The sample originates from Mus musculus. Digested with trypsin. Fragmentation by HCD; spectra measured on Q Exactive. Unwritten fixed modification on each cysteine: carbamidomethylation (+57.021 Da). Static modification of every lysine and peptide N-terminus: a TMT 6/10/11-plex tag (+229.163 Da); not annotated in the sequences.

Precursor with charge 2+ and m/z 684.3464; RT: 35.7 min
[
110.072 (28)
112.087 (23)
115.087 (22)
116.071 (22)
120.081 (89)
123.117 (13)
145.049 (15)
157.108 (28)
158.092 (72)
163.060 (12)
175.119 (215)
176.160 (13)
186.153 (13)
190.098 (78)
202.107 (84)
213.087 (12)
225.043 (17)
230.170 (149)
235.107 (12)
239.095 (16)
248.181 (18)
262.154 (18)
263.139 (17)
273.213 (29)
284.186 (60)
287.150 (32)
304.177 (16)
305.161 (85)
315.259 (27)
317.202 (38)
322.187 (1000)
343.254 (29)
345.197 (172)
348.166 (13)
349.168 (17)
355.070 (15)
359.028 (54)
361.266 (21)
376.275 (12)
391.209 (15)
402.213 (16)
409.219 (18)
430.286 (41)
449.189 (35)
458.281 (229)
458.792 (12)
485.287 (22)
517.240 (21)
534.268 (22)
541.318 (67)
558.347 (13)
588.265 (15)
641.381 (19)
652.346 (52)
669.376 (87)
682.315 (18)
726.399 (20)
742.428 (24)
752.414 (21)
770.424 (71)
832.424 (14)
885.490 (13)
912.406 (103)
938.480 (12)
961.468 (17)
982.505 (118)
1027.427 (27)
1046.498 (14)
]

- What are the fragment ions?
  175.119 = y1, 322.187 = y2, 534.268 = y4, 345.197 = b1, 458.281 = b2, 1046.498 = b7, 157.108 = y1-H2O, 158.092 = y1-NH3, 304.177 = y2-H2O, 305.161 = y2-NH3, 517.240 = y4-NH3, 541.318 = b3-CH4SO, 669.376 = b4-CH4SO, 770.424 = b5-CH4SO, 982.505 = b7-CH4SO, 317.202 = a1, 430.286 = a2, 652.346 = p-CH4SO²⁺, 213.087 = internal PN[Deamidated], 112.087 = imm. R-NH3, 120.081 = imm. F, 230.170 = intact tag

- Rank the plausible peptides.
  DLM[Oxidation]QTPN[Deamidated]FR
Certainty: very high, 99%

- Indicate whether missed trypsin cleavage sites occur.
  None were missed.

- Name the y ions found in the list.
  y1, y2 and y4.

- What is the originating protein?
  Glycerol-3-phosphate dehydrogenase [NAD(+)], cytoplasmic (Gpd1, P13707), residues 179 to 187.

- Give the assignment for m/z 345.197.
  m/z 345.197: b1, the first residue (D), charge 1+.